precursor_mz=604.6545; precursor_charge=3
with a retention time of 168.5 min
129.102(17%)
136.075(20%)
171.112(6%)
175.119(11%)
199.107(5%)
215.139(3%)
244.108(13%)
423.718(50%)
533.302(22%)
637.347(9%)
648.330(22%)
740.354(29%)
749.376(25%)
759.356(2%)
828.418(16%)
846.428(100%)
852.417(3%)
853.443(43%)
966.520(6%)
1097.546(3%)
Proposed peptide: SKVDFYILPTDSLSAR, 90%
Mods: none; Monoisotopic mass: 1810.9465 Da; Backbone bonds with an ion: 7 of 15; Neutral mass: 1810.942 Da
Peak assignments: 136.075 (Y immonium), 175.119 (y1), 199.107 (b2-NH3), 423.718 (y8^2), 533.302 (y5), 648.330 (y6), 740.354 (b6), 749.376 (y7), 828.418 (y8-H2O), 846.428 (y8), 853.443 (b7), 966.520 (b8)

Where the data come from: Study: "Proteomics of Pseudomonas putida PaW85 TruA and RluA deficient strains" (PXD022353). The sample was obtained from Pseudomonas putida KT2440. Sample details: strain: PaW85 (KT2440 isogenic); material: whole cells; genotype: truA deletion; medium: M9 glucose + casamino acids; time: mid-log phase. The proteins had been digested by trypsin. The mass spectrometer was LTQ Orbitrap XL.